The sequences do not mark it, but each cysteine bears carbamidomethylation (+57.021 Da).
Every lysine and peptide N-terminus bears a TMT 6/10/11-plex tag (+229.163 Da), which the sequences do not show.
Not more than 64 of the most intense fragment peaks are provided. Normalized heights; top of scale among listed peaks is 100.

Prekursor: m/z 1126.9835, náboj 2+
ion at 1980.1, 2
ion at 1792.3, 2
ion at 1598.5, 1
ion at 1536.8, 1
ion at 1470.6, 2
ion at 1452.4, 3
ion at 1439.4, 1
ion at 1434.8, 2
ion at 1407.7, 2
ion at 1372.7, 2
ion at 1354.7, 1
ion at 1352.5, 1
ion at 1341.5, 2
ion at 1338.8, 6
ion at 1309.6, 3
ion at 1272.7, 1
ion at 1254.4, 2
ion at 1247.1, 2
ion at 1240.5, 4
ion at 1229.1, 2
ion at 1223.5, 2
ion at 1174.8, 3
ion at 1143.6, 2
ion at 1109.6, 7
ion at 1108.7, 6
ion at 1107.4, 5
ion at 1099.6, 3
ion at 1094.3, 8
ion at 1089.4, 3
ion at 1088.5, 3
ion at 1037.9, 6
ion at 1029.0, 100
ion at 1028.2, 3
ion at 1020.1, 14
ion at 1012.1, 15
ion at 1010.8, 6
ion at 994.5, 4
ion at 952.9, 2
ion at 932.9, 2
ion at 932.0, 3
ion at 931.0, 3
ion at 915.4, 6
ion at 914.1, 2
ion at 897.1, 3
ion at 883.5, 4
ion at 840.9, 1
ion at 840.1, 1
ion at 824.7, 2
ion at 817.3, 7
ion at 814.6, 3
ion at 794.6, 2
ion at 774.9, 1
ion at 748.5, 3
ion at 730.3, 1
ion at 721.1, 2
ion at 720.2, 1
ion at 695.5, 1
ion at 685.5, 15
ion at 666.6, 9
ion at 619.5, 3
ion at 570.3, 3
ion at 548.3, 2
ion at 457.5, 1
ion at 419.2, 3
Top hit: GIGLDES(+79.97)ELDS(+79.97)EAELMR
How sure: confident, 99%
Not ruled out: none found
Monoisotopic mass: 2251.9524 Da
Error: +0.0 ppm
Matched intensity: 22%
Cleavages seen: 8 of 16
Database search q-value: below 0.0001
From protein: Trimethylguanosine synthase (TGS1, Q96RS0)
Taxon: Homo sapiens
Precursor neutral mass: 2251.952 Da
Stretches of unproven order: G1-L4, S7-E8, L9-D10, A13-E14, L15-R17
Fragment annotation:
ion at 1980.1, 2 ?
ion at 1792.3, 2 ?
ion at 1598.5, 1 ?
ion at 1536.8, 1 b12-H3PO4
ion at 1470.6, 2 y12-H3PO4
ion at 1452.4, 3 ?
ion at 1439.4, 1 ?
ion at 1434.8, 2 ?
ion at 1407.7, 2 b11-H3PO4
ion at 1372.7, 2 ?
ion at 1354.7, 1 ?
ion at 1352.5, 1 ?
ion at 1341.5, 2 y11-H3PO4
ion at 1338.8, 6 b10
ion at 1309.6, 3 ?
ion at 1272.7, 1 ?
ion at 1254.4, 2 ?
ion at 1247.1, 2 ?
ion at 1240.5, 4 b10-H3PO4
ion at 1229.1, 2 ?
ion at 1223.5, 2 ?
ion at 1174.8, 3 y10-H3PO4
ion at 1143.6, 2 y9
ion at 1109.6, 7 ?
ion at 1108.7, 6 ?
ion at 1107.4, 5 ?
ion at 1099.6, 3 ?
ion at 1094.3, 8 ?
ion at 1089.4, 3 ?
ion at 1088.5, 3 ?
ion at 1037.9, 6 ?
ion at 1029.0, 100 ?
ion at 1028.2, 3 ?
ion at 1020.1, 14 ?
ion at 1012.1, 15 ?
ion at 1010.8, 6 ?
ion at 994.5, 4 ?
ion at 952.9, 2 ?
ion at 932.9, 2 ?
ion at 932.0, 3 ?
ion at 931.0, 3 ?
ion at 915.4, 6 y7
ion at 914.1, 2 ?
ion at 897.1, 3 ?
ion at 883.5, 4 b7-H3PO4
ion at 840.9, 1 ?
ion at 840.1, 1 ?
ion at 824.7, 2 ?
ion at 817.3, 7 y7-H3PO4
ion at 814.6, 3 b6
ion at 794.6, 2 ?
ion at 774.9, 1 ?
ion at 748.5, 3 y6
ion at 730.3, 1 ?
ion at 721.1, 2 ?
ion at 720.2, 1 ?
ion at 695.5, 1 ?
ion at 685.5, 15 b5
ion at 666.6, 9 ?
ion at 619.5, 3 y5
ion at 570.3, 3 b4
ion at 548.3, 2 ?
ion at 457.5, 1 ?
ion at 419.2, 3 y3

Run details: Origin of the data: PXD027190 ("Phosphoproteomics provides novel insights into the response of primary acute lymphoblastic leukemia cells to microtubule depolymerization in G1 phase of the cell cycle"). Source organism: Homo sapiens. Recorded for this sample: strain: ALL-5 primary acute lymphoblastic leukemia cells; material: cells (G1 phase, elutriated); health: acute lymphoblastic leukemia; medium: Iscove's Modified Dulbecco's Medium with supplements; extract: phosphopeptide enriched (TiO2 and Fe-NTA). Digest: trypsin. Acquisition instrument: Orbitrap Fusion Lumos. Low-resolution MS/MS; allow 0.5 m/z on fragment masses.